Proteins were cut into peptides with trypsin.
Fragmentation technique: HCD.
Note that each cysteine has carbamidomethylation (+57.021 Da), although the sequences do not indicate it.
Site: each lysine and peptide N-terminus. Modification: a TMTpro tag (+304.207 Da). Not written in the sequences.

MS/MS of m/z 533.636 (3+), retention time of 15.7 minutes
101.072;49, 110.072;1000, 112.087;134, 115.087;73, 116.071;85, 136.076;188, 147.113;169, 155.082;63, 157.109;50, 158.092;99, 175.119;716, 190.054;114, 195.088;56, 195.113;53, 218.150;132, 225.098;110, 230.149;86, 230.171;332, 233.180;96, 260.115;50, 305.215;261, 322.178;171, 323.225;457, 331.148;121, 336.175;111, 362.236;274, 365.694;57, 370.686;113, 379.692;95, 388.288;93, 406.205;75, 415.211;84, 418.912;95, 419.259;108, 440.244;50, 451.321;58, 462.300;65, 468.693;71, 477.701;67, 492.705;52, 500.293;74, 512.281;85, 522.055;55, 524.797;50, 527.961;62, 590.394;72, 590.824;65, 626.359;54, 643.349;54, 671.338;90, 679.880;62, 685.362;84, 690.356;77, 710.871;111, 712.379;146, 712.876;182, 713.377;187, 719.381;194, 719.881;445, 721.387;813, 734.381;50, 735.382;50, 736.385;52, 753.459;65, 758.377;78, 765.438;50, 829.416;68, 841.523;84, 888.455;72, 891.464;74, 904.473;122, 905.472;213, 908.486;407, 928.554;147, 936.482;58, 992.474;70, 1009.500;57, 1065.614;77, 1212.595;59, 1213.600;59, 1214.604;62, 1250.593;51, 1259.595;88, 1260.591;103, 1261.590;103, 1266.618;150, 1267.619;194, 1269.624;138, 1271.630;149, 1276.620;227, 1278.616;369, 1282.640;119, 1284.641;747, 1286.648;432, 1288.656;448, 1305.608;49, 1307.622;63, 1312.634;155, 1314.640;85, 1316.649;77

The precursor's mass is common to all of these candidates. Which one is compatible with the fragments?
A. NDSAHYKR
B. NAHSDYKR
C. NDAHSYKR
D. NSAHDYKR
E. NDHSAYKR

NDHSAYKR, listed as E.

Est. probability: 99%
Assigned peaks: {"110.072": "immonium H", "112.087": "immonium R-17", "136.076": "immonium Y", "157.109": "y1-18", "158.092": "y1-17", "175.119": "y1", "305.215": "intact tag", "336.175": "b3^2", "370.686": "b4-18^2", "379.692": "b4^2", "406.205": "b5-18^2", "415.211": "b5^2", "419.259": "b1", "524.797": "y6-17^2", "527.961": "precursor-17^3", "590.394": "y2-17", "590.824": "y7^2", "643.349": "a3", "671.338": "b3", "753.459": "y3-17", "758.377": "b4", "829.416": "b5", "841.523": "y4", "928.554": "y5", "992.474": "b6", "1065.614": "y6"}